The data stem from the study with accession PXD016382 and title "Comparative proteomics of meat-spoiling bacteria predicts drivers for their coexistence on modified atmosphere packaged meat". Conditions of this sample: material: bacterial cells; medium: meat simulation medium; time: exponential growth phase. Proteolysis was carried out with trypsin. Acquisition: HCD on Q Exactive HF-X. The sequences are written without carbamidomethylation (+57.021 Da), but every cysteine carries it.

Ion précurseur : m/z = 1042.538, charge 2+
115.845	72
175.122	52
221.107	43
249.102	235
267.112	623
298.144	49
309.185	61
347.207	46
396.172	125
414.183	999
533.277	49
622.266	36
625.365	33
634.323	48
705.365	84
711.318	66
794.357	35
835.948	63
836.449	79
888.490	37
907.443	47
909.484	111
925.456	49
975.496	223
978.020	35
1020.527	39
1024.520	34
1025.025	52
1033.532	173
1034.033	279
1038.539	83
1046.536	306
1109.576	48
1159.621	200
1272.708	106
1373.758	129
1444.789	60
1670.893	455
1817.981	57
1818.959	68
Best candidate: EHFPEATLIAGNVATGEATR
Assignment confidence: 99%
Not ruled out: none close
PTMs: none
Chemical formula: C90H142N26O31
Explained intensity: 93%
Bonds covered: 14 of 19
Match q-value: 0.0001
Taxon: Carnobacterium maltaromaticum
Order not shown by the fragments: P4-E5, G11-V13, G16-E17, A18-T19
Peak identities: 175.122 (y1+), 249.102 (b2-H2O+), 267.112 (b2+), 298.144 (internal-PEA), 347.207 (y3+), 396.172 (b3-H2O+), 414.183 (b3+), 533.277 (y5+), 622.266 (b5-H2O+), 625.365 (internal-PEATLI), 634.323 (y6+), 705.365 (y7+), 711.318 (b6+), 794.357 (b7-H2O+), 835.948 (y17++), 836.449 (y17++ isotope), 907.443 (b8-H2O+), 909.484 (y18++), 925.456 (b8+), 975.496 (y10+), 978.020 (y19++), 1020.527 (b9-H2O+), 1033.532 (prec-H2O++), 1034.033 (prec-NH3++), 1038.539 (b9+), 1046.536 (y11+), 1109.576 (b10+), 1159.621 (y12+), 1272.708 (y13+), 1373.758 (y14+), 1444.789 (y15+), 1670.893 (y17+), 1817.981 (y18+)